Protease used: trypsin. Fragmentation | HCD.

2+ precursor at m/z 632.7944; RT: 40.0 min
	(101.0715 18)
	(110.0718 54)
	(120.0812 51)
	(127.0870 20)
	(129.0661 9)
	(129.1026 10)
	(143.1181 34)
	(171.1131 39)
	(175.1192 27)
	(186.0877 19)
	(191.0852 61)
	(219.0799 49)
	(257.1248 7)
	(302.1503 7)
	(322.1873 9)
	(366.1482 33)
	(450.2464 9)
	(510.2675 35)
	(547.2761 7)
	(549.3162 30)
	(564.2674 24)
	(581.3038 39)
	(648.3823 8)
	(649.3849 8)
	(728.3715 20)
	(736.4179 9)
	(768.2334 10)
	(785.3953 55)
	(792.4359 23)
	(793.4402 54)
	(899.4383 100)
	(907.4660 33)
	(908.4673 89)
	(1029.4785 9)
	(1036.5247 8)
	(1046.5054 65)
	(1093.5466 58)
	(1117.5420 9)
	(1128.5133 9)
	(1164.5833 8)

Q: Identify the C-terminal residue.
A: Arginine, written R.

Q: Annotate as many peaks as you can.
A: y1 +R at 175.1192, y4 +SFT at 510.2675, y5 +A at 581.3038, y6 +F at 728.3715, y7 +G at 785.3953, y8 +N at 899.4383, y9 +F at 1046.5054, y10 +A at 1117.5420, b2 +M[Oxidation]A at 219.0799, b3 +F at 366.1482, y9-NH3 at 1029.4785, b3-CH4SO at 302.1503, a2 at 191.0852, immonium F at 120.0812

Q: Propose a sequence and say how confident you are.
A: M[Oxidation]AFNGFASFTR 0.99

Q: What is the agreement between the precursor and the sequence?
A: The m/z should be 632.7926 in theory, so the error is +2.8 ppm.

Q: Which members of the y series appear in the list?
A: y1, y4, y5, y6, y7, y8, y9 and y10.

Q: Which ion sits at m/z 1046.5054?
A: The identity of the m/z 1046.5054 peak is y9: the last 9 residues (FNGFASFTR), charge 1+.